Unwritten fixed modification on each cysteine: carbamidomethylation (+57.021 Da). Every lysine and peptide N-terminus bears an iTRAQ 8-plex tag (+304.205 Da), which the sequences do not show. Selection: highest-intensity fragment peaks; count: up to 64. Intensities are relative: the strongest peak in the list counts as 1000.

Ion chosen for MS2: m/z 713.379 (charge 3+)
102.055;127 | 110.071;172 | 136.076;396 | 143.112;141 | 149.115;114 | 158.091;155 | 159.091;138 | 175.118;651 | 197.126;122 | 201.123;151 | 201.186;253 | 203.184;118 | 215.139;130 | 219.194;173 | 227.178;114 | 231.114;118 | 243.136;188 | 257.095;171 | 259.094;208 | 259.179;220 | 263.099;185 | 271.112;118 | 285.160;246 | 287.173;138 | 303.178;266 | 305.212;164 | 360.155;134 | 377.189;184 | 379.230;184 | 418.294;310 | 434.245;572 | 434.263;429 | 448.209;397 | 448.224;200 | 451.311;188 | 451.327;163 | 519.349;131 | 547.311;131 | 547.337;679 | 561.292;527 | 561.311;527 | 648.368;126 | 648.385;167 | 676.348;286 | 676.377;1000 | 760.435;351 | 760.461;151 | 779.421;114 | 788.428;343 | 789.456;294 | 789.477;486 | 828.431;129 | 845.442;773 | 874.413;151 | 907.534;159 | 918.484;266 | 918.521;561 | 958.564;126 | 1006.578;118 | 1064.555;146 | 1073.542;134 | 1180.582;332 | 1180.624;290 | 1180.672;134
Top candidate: ELELEFDLGNLLASDR, very high, 99%
Calculated monoisotopic mass: 2137.1210 Da; Explained intensity: 44%; Bonds covered: 12 of 15; Protein: Ribosome biogenesis regulatory protein (RRS1, A0ABI7WCK7); Position in protein: 29-44; Organism: Felis catus; Precursor neutral mass: 2137.115 Da
Marked peaks: 102.055 = immonium E; 158.091 = y1-NH3; 175.118 = y1; 263.099 = int. FD; 305.212 = whole tag; 360.155 = y3-NH3; 434.263 = b1; 448.209 = y4; 519.349 = a2; 547.337 = b2; 561.292 = y5; 648.385 = a3; 676.377 = b3; 788.428 = y7; 789.456 = b4; 828.431 = y8-NH3; 845.442 = y8; 918.521 = b5; 1073.542 = y10; 1180.624 = b7

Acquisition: Source species: Felis catus. The peptides result from digestion with trypsin. Acquisition instrument: TripleTOF 5600.